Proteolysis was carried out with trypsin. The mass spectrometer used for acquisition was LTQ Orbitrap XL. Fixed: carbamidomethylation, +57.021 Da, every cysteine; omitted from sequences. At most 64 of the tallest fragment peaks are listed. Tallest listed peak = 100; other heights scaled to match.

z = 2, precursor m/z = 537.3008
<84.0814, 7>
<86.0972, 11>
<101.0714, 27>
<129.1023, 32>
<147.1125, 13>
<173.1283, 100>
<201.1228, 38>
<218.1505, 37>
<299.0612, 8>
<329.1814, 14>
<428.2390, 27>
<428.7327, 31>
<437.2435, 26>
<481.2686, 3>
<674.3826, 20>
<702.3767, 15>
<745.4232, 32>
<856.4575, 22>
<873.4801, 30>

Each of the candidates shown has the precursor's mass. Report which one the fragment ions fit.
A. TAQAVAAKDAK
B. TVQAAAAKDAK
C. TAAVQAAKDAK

Candidate B: TVQAAAAKDAK.

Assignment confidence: near certain
Ion assignments: a2 = 173.13, b2 = 201.12, y2 = 218.15, y1-H2O = 129.10, y8 = 745.42, b9++ = 428.73, y9 = 873.48, y9-H2O++ = 428.24, Q immonium = 101.07, y9++ = 437.24, b9 = 856.46, y7 = 674.38, b3 = 329.18, y1 = 147.11, K-NH3 immonium = 84.08